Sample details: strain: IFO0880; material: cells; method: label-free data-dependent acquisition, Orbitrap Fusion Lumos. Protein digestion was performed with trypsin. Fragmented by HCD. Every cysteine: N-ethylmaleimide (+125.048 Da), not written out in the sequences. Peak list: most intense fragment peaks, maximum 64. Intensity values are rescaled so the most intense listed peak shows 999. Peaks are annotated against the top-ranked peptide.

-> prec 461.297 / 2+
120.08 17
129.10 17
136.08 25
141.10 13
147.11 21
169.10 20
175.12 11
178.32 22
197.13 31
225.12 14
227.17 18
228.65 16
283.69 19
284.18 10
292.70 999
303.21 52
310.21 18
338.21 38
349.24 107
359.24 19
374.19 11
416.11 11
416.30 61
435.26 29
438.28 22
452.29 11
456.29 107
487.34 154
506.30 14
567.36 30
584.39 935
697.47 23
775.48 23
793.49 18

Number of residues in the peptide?
Residues: 8.

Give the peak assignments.
y1 at 147.11, y2 at 303.21, y3 at 416.30, y4 at 487.34, y5 at 584.39, y5^2 at 292.70, y6 at 697.47, y6^2 at 349.24, b2 at 225.12, b3 at 338.21, b4 at 435.26, b5 at 506.30, b7 at 775.48, y1-H2O at 129.10, y5-NH3 at 567.36, y5-NH3^2 at 284.18, a2 at 197.13, a3 at 310.21, prec-H2O^2 at 452.29, int PA-CO at 141.10, int PA at 169.10, int LL at 227.17, int PAIR at 438.28

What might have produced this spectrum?
[-17.0265]-QLLPAIRK
Confidence in the match: almost certain, 99%

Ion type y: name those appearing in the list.
y1, y2, y3, y4, y5 and y6.

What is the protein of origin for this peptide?
RHTO0S08e04764g1_1 (RHTO0S_08e04764g, A0A061B764, Rhodotorula toruloides), residues 674 to 681; the same sequence is also encoded elsewhere (other genes: 2).